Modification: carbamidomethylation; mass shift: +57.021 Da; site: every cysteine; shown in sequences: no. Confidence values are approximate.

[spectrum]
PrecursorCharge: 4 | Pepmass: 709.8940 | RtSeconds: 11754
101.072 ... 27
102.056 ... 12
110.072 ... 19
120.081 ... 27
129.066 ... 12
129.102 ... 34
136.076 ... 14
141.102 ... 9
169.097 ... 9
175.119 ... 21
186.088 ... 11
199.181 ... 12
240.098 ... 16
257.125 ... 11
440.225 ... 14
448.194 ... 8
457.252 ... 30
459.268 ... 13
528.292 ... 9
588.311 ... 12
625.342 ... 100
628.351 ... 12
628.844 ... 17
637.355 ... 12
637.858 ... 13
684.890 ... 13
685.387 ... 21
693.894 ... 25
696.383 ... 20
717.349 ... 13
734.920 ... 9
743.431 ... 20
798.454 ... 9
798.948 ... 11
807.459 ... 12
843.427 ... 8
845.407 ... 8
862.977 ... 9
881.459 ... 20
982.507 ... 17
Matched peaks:
y1: 175.119
y4: 457.252
y5: 528.292
y6: 625.342
y7: 696.383
y9: 881.459
y10: 982.507
b11++: 637.355
b12++: 693.894
b13++: 743.431
b14++: 807.459
y4-NH3: 440.225
b4-NH3: 448.194
b11-H2O++: 628.351
b11-NH3++: 628.844
b12-H2O++: 684.890
b12-NH3++: 685.387
b13-NH3++: 734.920
b14-H2O++: 798.454
b14-NH3++: 798.948
b15-NH3++: 862.977
a1: 101.072
int. AP-CO: 141.102
int. AP: 169.097
int. GQ: 186.088
int. QQ: 257.125
immonium E: 102.056
immonium H: 110.072
b11++ 13C: 637.858
Shortlist:
* QAQHLPLRVTELVQQLTGQAPAPGQR - high, 90%
Modified residues: none; Source protein: Ubiquitin-like modifier-activating enzyme 7 (UBA7, P41226); Precursor neutral mass: 2835.547 Da; Stretches of unproven order: Q1-E11, Q15-L16, G18-Q19, P23-Q25

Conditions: The biological material was derived from Homo sapiens. Sample conditions: material: peripheral blood mononuclear cells; treatment: inflammatory stimulation; extract: cytoplasmic protein fraction; method: Q Exactive, shotgun LC-MS/MS. Protease: trypsin. Method used for fragmentation: HCD.